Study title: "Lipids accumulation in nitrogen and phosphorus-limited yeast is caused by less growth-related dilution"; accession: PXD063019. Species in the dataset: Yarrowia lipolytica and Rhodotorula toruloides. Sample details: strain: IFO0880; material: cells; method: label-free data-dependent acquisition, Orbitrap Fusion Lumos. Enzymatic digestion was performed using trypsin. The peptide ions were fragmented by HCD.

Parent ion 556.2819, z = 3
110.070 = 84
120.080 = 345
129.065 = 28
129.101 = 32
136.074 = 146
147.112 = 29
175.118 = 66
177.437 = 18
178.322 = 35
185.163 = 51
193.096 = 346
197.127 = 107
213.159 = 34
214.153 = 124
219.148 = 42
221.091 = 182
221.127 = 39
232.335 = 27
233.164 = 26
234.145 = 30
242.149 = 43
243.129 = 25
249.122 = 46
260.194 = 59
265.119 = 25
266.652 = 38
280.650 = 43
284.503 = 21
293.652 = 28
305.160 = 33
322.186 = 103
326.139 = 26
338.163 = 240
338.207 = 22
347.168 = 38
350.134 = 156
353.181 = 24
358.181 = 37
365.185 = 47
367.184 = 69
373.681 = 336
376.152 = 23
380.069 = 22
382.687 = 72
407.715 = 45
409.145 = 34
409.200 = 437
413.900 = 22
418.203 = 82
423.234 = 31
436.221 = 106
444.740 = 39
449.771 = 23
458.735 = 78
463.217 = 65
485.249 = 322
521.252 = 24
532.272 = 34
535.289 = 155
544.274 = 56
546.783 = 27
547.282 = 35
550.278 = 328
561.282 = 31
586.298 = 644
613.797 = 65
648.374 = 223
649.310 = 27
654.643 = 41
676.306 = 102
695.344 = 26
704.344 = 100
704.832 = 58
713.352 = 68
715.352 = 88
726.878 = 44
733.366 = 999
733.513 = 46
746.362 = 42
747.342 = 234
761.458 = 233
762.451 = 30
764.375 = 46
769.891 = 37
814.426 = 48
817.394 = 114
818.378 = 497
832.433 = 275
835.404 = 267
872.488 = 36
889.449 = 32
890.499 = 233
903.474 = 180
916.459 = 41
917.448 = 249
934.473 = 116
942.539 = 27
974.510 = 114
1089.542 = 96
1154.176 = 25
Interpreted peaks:
y1+ +R 175.118
y2+ +F 322.186
y3+ +Y 485.249
y3++ 243.129
y4+ +T 586.298
y4++ 293.652
y5+ +F 733.366
y5++ 367.184
y6+ +V 832.433
y7+ +A 903.474
y8+ +A 974.510
y9+ +D 1089.542
y10++ +H 613.797
y11++ +A 649.310
y12++ +Q 713.352
y13++ +I 769.891
b2+ +QI 242.149
b6++ 347.168
b7+ +A 764.375
b7++ 382.687
b8+ +A 835.404
b8++ 418.203
b9+ +V 934.473
y2-NH3+ 305.160
y5-H2O+ 715.352
y5-H2O++ 358.181
y6-H2O+ 814.426
y6-H2O++ 407.715
y12-H2O++ 704.344
y12-NH3++ 704.832
b3-NH3+ 353.181
b4-H2O+ 423.234
b5-NH3+ 561.282
b5-H2O++ 280.650
b6-NH3+ 676.306
b6-H2O++ 338.163
b7-H2O+ 746.362
b7-NH3+ 747.342
b7-H2O++ 373.681
b8-H2O+ 817.394
b8-NH3+ 818.378
b8-H2O++ 409.200
b9-H2O+ 916.459
b9-NH3+ 917.448
b9-H2O++ 458.735
b10-H2O++ 532.272
a2+ 214.153
parent-H2O+++ 550.278
internal FT-CO 221.127
internal FT 249.122
internal TY 265.119
imm(H) 110.070
imm(F) 120.080
imm(Y) 136.074
Top candidate: QIQAHDAAVFTYFR
Certainty: high
Mods: none
Formula: C77H111N21O21
Calculated monoisotopic mass: 1665.8263 Da
Precursor mass error: -1.5 ppm
Intensity explained: 72%
Bond coverage: 13 of 13